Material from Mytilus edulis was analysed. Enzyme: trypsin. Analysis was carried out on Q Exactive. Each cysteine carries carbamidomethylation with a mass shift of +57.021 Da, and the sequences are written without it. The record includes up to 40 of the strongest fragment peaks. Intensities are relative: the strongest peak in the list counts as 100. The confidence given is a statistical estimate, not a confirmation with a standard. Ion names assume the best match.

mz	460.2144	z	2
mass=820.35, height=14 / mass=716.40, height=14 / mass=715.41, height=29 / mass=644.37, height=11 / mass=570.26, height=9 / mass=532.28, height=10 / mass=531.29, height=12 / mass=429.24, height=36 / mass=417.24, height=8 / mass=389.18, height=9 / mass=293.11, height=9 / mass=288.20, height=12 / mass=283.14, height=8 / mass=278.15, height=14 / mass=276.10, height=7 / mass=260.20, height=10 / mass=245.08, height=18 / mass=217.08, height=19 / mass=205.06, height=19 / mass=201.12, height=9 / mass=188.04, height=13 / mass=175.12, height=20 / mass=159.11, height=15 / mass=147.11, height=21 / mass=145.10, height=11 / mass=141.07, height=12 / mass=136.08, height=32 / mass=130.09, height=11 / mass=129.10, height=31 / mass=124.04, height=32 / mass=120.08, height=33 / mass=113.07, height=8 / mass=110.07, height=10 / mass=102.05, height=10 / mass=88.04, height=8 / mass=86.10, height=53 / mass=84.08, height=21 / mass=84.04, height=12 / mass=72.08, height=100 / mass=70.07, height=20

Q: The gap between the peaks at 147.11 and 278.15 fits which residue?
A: The step is 131.04; methionine (M) has residue mass 131.04 and matches it.

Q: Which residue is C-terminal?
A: Residue: lysine (K).

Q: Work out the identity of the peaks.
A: 72.08 (immonium V); 84.04 (immonium E-H2O); 84.08 (immonium K-NH3); 102.05 (immonium E); 129.10 (y1-H2O+); 130.09 (y1-NH3+); 136.08 (immonium Y); 147.11 (y1+); 159.11 (a2+); 278.15 (y2+); 389.18 (y3-H2O+); 570.26 (y4+); 820.35 (y6+)

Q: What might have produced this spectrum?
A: VSYYEMK 98%

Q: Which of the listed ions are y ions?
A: y1, y2, y4 and y6.

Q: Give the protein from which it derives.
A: PpnK (MEDL_37389, A0A8S3SZP5), residues 265 to 271 (shared; other genes: 1).

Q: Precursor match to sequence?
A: The calculated m/z is 460.2151, so the error is -1.6 ppm.